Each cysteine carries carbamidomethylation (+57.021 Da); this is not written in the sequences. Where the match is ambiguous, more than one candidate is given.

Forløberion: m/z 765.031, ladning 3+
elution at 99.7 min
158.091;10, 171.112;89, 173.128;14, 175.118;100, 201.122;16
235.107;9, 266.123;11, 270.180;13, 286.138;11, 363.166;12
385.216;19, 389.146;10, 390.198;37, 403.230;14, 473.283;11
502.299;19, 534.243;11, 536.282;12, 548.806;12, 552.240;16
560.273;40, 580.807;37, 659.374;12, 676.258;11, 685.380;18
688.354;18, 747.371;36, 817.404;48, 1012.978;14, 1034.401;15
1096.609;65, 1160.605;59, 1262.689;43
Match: AEAM(ox)QEASEAVPSGM(ox)LSVLGQR - 0.90
Chemical formula: C93H157N27O36S2; Bonds covered: 5 of 21; Source protein: Malonyl-CoA-acyl carrier protein transacylase, mitochondrial (Mcat, Q8R3F5); Organism: Mus musculus; Measured neutral mass: 2292.071 Da; Order not shown by the fragments: A1-E6, A7-A10, P12-V18, L19-Q21
Annotation: 158.091: y1-NH3; 175.118: y1; 270.180: int. VLG; 389.146: int. PSGM(ox); 473.283: y4; 548.806: y11-CH4SO 2+; 580.807: y11 2+; 676.258: b6; 1034.401: b10; 1096.609: y11-CH4SO; 1160.605: y11

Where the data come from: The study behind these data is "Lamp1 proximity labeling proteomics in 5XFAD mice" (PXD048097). The analysed material came from Mus musculus. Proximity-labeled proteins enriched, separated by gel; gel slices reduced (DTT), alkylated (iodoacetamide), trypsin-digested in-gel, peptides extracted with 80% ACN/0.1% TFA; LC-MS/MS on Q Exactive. Digested with trypsin. MS2 spectra: HCD, acquired on Q Exactive.